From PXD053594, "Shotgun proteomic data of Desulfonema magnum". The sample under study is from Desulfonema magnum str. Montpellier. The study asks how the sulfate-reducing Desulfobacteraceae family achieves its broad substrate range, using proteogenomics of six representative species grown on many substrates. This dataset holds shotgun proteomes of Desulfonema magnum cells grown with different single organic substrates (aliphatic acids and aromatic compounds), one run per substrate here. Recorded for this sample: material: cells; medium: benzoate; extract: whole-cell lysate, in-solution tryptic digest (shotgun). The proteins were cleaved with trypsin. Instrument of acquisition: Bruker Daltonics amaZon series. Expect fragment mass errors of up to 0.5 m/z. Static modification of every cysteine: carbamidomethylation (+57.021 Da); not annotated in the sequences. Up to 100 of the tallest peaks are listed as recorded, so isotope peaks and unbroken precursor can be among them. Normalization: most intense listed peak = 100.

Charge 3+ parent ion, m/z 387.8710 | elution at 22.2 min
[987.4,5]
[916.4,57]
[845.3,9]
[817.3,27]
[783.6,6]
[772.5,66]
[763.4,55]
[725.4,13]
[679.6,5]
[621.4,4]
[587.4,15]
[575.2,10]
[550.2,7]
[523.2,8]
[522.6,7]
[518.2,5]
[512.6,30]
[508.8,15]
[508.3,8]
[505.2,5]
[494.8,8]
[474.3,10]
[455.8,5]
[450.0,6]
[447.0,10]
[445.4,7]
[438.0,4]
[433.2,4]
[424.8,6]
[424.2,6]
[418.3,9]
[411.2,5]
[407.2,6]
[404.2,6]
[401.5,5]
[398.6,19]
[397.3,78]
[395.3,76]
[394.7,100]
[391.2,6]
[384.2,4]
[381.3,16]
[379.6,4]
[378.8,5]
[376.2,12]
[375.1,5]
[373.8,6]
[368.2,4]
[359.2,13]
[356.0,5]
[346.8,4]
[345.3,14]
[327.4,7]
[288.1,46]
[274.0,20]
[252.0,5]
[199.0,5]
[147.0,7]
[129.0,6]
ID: HNEGHIEVVK (99%)
PTMs: none
Calculated mass: 1160.5938 Da
Intensity explained: 29%
Bonds covered: 9 of 9
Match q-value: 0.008
Protein: Carbon monoxide dehydrogenase (cdhA1, A0A975BHE3)
Protein positions: 481-490
Protein's organism: Desulfonema magnum
Order not shown by the fragments: none
Assignments: 147.0 (y1) | 345.3 (y3) | 474.3 (y4) | 587.4 (y5) | 391.2 (y7^2+) | 455.8 (y8^2+) | 512.6 (y9^2+) | 252.0 (b2) | 381.3 (b3) | 438.0 (b4) | 575.2 (b5) | 288.1 (b5^2+) | 817.3 (b7) | 916.4 (b8) | 508.3 (b9^2+) | 447.0 (y8-H2O^2+)